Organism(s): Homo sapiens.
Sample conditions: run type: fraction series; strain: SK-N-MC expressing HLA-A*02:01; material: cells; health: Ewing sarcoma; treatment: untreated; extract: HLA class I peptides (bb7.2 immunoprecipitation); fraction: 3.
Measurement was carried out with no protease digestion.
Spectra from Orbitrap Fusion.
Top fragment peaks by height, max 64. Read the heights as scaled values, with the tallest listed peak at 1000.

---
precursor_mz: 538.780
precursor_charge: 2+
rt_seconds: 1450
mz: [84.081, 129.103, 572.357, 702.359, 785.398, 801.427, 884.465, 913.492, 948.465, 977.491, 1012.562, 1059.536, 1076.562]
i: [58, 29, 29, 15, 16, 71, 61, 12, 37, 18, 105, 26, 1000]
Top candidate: KM[Oxidation]GGDIANRV, probable, 90%
Molecular formula: C43H77N15O15S
Matched intensity: 17%
Cleavages seen: 3 of 9
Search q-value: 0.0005
Source protein: Proliferation-associated protein 2G4 (PA2G4, Q9UQ80)
Position in protein: 22-31
Order not shown by the fragments: G3-D5, I6-V10
Fragment assignments:
84.081 imm. K-NH3
572.357 y5
801.427 y8
884.465 y9-CH4SO
948.465 y9